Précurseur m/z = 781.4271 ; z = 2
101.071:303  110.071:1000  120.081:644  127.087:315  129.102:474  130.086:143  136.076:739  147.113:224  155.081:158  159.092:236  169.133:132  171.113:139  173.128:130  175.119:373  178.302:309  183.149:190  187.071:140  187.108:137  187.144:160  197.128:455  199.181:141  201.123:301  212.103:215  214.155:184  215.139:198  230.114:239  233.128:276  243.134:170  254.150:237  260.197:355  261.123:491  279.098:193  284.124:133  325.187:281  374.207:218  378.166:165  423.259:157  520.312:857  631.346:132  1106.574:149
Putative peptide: LTQLSAGELEPYLK
Match probability: 90%
Cleavages seen: 6 of 13
Observed mass: 1560.840 Da
What each peak is: [(101.07, "immonium Q"), (129.10, "y1-H2O"), (130.09, "y1-NH3"), (136.08, "immonium Y"), (147.11, "y1"), (187.14, "a2"), (197.13, "b2-H2O"), (215.14, "b2"), (260.20, "y2"), (325.19, "b3-H2O"), (374.21, "PYL internal"), (423.26, "y3"), (520.31, "y4"), (631.35, "y5-H2O"), (1106.57, "y10")]

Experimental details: The sample originates from Scylla paramamosain. The enzyme used for digestion was trypsin. MS instrument: Orbitrap Fusion Lumos | fragmentation: HCD.